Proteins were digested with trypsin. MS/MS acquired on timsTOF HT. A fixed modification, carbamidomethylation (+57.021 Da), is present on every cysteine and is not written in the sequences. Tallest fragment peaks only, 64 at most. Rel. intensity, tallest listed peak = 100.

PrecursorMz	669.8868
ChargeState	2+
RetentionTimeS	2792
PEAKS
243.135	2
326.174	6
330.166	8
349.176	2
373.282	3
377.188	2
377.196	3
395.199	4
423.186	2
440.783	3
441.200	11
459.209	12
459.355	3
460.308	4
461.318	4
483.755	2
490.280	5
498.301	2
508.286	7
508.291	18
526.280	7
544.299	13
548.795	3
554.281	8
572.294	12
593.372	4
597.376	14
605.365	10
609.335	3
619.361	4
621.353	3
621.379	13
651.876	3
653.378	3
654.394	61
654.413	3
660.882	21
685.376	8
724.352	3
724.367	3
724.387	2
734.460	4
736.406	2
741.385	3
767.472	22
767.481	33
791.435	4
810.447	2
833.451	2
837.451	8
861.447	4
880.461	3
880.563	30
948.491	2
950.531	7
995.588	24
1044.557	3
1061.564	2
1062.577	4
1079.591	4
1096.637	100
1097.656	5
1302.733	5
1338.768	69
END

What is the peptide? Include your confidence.
- EITDLLGHSLIK (confident)

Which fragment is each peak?
y10 1096.637, parent 1338.768, y6 654.394, y7 767.481, y8 880.563, y9 995.588, parent-H2O++ 660.882, y5 597.376, a5 544.299, b4 459.209, b5 572.294, b4-H2O 441.200, y11++ 605.365, b5-H2O 554.281, b6 685.376, internal-ITD 330.166, b3-H2O 326.174, b8-H2O 861.447, y4 460.308, y8++ 440.783, y3 373.282, b10-H2O 1061.564, y9++ 498.301, b9++ 483.755, b2 243.135, b9-H2O 948.491, b7-H2O 724.387

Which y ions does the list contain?
y3, y4, y5, y6, y7, y8, y9, y10 and y11.

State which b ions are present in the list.
b2, b4, b5, b6 and b9.